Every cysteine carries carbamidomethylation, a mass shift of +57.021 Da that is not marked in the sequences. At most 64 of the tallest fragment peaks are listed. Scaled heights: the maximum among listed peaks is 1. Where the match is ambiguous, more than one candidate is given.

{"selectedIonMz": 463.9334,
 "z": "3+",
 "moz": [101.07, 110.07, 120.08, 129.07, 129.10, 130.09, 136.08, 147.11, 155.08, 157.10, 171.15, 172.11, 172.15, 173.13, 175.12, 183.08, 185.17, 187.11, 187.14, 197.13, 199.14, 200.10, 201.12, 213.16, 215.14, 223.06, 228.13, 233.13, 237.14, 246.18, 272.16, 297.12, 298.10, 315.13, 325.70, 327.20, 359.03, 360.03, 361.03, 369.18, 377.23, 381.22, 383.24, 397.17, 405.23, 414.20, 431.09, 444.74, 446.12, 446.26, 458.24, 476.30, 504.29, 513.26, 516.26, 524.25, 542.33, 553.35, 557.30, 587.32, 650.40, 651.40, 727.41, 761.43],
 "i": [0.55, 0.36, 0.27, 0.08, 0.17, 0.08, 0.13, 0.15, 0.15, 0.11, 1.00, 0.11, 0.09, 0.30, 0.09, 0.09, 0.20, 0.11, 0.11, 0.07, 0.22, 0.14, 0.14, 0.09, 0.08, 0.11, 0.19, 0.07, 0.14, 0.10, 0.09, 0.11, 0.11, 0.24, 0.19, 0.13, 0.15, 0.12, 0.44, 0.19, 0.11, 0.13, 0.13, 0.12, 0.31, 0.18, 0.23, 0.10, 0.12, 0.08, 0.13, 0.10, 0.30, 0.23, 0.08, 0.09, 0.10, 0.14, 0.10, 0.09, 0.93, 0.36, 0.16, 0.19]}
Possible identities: no confident match
Neutral mass: 1388.778 Da

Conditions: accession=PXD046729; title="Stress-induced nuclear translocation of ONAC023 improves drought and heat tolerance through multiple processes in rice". The sample was taken from Oryza sativa. Experimental condition: strain: Zhonghua 11 (japonica); material: seedlings; extract: anti-FLAG immunoprecipitation, in-gel trypsin digest. Note that the instrument was LTQ Orbitrap Velos. Fragments were measured at unit resolution, so match them within 0.5 m/z.